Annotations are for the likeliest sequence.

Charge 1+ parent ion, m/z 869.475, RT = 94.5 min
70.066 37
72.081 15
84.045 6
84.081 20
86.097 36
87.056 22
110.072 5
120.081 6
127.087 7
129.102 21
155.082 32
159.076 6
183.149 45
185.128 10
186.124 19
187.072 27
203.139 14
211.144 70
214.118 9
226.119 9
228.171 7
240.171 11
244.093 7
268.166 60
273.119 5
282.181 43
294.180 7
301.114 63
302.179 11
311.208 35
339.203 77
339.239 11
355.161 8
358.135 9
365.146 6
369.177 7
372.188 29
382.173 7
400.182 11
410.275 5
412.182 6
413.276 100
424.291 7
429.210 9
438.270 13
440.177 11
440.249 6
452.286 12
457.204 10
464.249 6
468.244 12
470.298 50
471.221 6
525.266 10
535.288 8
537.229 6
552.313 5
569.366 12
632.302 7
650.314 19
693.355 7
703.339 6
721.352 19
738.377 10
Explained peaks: immonium P (70.066), immonium V (72.081), immonium E-H2O (84.045), immonium L/I (86.097), immonium N (87.056), a2 (159.076), y2-H2O (185.128), b2 (187.072), y2 (203.139), GPL internal (268.166), a3 (273.119), PLA internal (282.181), b3 (301.114), GPLA internal (339.203), a4 (372.188), b4-H2O (382.173), b4 (400.182), y4 (413.276), a5 (429.210), b5-NH3 (440.177), b5 (457.204), y5 (470.298), b6-NH3 (537.229), y6 (569.366), b7-NH3 (650.314), b8-NH3 (721.352), b8 (738.377)
Ranked matches:
  GENVGPLAL - 0.99
Modifications: none | Elemental formula: C38H64N10O13 | Monoisotopic mass: 868.4654 Da | Bonds covered: 6 of 8 | Protein's organism: Homo sapiens | Precursor neutral mass: 868.468 Da | Stretches of unproven order: G1-E2, P6-L7

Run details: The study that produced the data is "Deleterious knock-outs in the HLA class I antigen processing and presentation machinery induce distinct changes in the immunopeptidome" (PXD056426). Organism of origin: Homo sapiens. Recorded for this sample: strain: HAP1; material: cultured cells; extract: HLA class I immunopeptides (W6/32 immunoprecipitation). Prep note: protease digestion skipped. MS instrument: Q Exactive HF | fragmentation: HCD.